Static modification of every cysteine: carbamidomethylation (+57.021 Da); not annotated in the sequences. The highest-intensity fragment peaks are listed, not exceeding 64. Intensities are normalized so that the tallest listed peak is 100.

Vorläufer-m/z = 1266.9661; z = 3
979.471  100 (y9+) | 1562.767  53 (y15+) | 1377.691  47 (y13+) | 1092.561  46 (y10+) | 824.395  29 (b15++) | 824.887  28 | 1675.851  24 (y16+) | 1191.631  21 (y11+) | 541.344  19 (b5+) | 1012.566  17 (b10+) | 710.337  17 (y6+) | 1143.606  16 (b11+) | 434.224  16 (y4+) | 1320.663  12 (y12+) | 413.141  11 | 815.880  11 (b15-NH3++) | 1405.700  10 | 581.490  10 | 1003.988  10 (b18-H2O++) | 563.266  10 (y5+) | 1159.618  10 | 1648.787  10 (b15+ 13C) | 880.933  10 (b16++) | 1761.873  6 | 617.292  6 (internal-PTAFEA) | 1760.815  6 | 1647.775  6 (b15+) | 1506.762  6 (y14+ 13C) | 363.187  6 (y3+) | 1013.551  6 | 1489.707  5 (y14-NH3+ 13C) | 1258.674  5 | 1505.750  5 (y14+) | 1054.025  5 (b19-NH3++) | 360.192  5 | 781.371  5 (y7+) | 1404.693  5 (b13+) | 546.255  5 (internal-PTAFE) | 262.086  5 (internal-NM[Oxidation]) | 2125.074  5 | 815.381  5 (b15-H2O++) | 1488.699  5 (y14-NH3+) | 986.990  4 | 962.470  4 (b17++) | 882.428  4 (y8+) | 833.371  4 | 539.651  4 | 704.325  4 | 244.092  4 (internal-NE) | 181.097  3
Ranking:
* LGTIRPSSTVMNM[Oxidation]NEIYTVLGQGEVLPTAFEASEK (0.55)
* LGTIRPSSTVM[Oxidation]NMNEIYTVLGQGEVLPTAFEASEK (0.45)
Positional isomers that this scan does not fully resolve.
Precursor neutral mass: 3797.876 Da

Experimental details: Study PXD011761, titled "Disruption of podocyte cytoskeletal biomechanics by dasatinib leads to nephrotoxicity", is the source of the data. Taxonomy: Mus musculus. Sample details: strain: conditionally immortalized mouse podocyte line; material: differentiated podocytes (cultured cells); treatment: dasatinib; dose: 2 µM; time: 1 h treatment; extract: phosphotyrosine immunoprecipitation, in-gel trypsin digest. Protease used: trypsin. Spectra were acquired on Q Exactive.